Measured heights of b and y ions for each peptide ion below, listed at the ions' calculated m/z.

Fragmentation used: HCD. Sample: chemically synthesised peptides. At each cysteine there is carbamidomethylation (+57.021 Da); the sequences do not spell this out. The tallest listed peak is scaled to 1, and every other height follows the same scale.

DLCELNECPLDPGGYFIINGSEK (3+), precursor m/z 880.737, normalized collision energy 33
147.113 0.561 "y1+"
229.118 0.428 "b2+"
276.155 0.180 "y2+"
389.149 0.290 "b3+"
420.209 0.306 "y4+"
518.192 0.507 "b4+"
534.252 0.672 "y5+"
631.276 0.191 "b5+"
641.327 0.487 "y12++"
647.336 0.886 "y6+"
760.420 0.592 "y7+"
874.361 0.395 "b7+"
907.488 0.600 "y8+"
1070.552 0.166 "y9+"
1127.573 0.359 "y10+"
1184.595 0.424 "y11+"
1281.647 1.000 "y12+"
1396.674 0.145 "y13+"

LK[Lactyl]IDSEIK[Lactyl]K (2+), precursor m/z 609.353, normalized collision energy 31
147.113 0.356 "y1+"
295.181 0.011 "y4++"
314.207 0.921 "b2+"
347.229 0.386 "y2+"
427.292 0.152 "b3+"
460.313 0.052 "y3+"
542.318 0.043 "b4+"
552.811 0.074 "y8++"
589.356 0.034 "y4+"
676.388 0.201 "y5+"
758.393 0.069 "b6+"
791.415 0.511 "y6+"
904.499 1.000 "y7+"
1071.593 0.010 "b8+"
1104.615 0.118 "y8+"

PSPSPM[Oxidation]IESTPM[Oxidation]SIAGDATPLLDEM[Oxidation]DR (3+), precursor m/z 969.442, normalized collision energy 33
175.119 0.591 "y1+"
185.092 0.252 "b2+"
369.177 0.368 "b4+"
613.265 0.317 "b6+"
726.349 1.000 "b7+"
855.392 0.445 "b8+"
942.424 0.187 "b9+"
1026.467 0.159 "y19++"
1043.471 0.589 "b10+"

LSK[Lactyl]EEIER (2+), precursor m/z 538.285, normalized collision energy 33
175.119 0.232 "y1+"
201.123 0.149 "b2+"
304.162 0.127 "y2+"
330.166 0.068 "b5++"
401.239 0.034 "b3+"
417.246 0.180 "y3+"
438.227 0.238 "y6++"
481.743 0.136 "y7++"
530.282 0.015 "b4+"
546.288 0.442 "y4+"
659.325 0.014 "b5+"
675.331 1.000 "y5+"
875.447 0.650 "y6+"
962.479 0.985 "y7+"

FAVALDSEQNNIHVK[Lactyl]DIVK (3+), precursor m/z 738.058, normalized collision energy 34
147.113 0.946 "y1+"
219.113 1.000 "b2+"
246.181 0.320 "y2+"
318.181 0.311 "b3+"
389.218 0.168 "b4+"
674.408 0.211 "y5+"
798.423 0.453 "y13++"
910.536 0.293 "y7+"

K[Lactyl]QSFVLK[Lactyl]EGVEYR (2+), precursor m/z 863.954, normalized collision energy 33
175.119 0.284 "y1+"
329.182 0.423 "b2+"
338.182 0.281 "y2+"
416.214 0.247 "b3+"
467.225 0.083 "y3+"
533.282 0.018 "y8++"
563.282 0.044 "b4+"
623.315 0.344 "y5+"
662.351 0.037 "b5+"
752.357 0.309 "y6+"
952.473 0.483 "y7+"
1065.557 0.721 "y8+"
1164.626 0.409 "y9+"
1311.694 0.278 "y10+"
1398.726 1.000 "y11+"
1526.785 0.086 "y12+"

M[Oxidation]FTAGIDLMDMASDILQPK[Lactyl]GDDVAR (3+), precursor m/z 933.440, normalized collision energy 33
175.119 0.065 "y1+"
246.156 0.042 "y2+"
295.111 0.074 "b2+"
345.224 0.089 "y3+"
396.159 0.045 "b3+"
416.712 0.024 "y7++"
460.251 0.096 "y4+"
465.238 0.273 "y8++"
467.196 0.019 "b4+"
524.217 0.018 "b5+"
529.267 0.011 "y9++"
575.278 0.021 "y5+"
632.300 0.139 "y6+"
637.301 0.072 "b6+"
752.328 0.070 "b7+"
832.416 0.079 "y7+"
865.412 0.084 "b8+"
929.469 1.000 "y8+"
996.453 0.043 "b9+"
1057.527 0.153 "y9+"
1111.480 0.194 "b10+"
1170.611 0.211 "y10+"
1242.520 0.021 "b11+"
1283.695 0.038 "y11+"
1313.557 0.016 "b12+"
1398.722 0.035 "y12+"
1485.754 0.049 "y13+"
1515.616 0.043 "b14+"
1556.792 0.021 "y14+"

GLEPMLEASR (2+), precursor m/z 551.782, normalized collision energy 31
171.113 0.655 "b2+"
175.119 0.243 "y1+"
262.151 0.053 "y2+"
300.155 0.071 "b3+"
333.188 0.179 "y3+"
397.208 0.029 "b4+"
402.208 0.503 "y7++"
462.231 0.286 "y4+"
466.729 0.014 "y8++"
575.315 0.350 "y5+"
641.333 0.007 "b6+"
706.355 0.244 "y6+"
770.375 0.015 "b7+"
803.408 1.000 "y7+"
932.451 0.116 "y8+"
1045.535 0.006 "y9+"

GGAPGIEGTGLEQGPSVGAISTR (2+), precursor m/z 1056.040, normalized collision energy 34
175.119 0.261 "y1+"
276.167 0.109 "y2+"
283.140 0.198 "b4+"
340.162 0.223 "b5+"
363.199 0.358 "y3+"
453.246 0.159 "b6+"
476.283 0.157 "y4+"
547.320 0.071 "y5+"
582.288 0.076 "b7+"
604.341 0.764 "y6+"
703.410 0.118 "y7+"
887.495 0.402 "y9+"
944.516 1.000 "y10+"
963.500 0.327 "y20++"
1039.505 0.058 "b12+"
1072.575 0.611 "y11+"
1201.617 0.504 "y12+"
1314.701 0.150 "y13+"
1371.723 0.562 "y14+"
1472.770 0.217 "y15+"
1529.792 0.784 "y16+"
1658.834 0.430 "y17+"
1828.940 0.115 "y19+"

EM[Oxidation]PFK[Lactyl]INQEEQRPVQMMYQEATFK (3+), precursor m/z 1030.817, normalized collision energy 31
147.113 0.148 "y1+"
277.085 0.740 "b2+"
294.181 0.190 "y2+"
362.187 0.013 "y6++"
374.138 0.028 "b3+"
395.229 0.152 "y3+"
466.266 0.206 "y4+"
595.309 0.154 "y5+"
603.279 0.045 "b9++"
688.323 0.007 "y11++"
721.323 0.117 "b5+"
723.367 0.066 "y6+"
736.849 0.004 "y12++"
834.407 0.103 "b6+"
878.929 0.090 "y14++"
886.430 0.130 "y7+"
943.450 0.151 "y15++"
971.970 0.006 "b15++"
1007.972 0.106 "y16++"
1017.471 0.016 "y8+"
1072.001 0.160 "y17++"
1076.508 0.013 "b8+"
1129.022 1.000 "y18++"
1148.511 0.069 "y9+"
1185.564 0.863 "y19++"
1248.571 0.009 "b19++"
1276.570 0.067 "y10+"
1285.623 0.409 "y20++"
1359.157 0.150 "y21++"
1407.683 0.660 "y22++"
1472.669 0.024 "b23++"
1472.691 0.024 "y12+"
1756.851 0.005 "y14+"
1885.894 0.004 "y15+"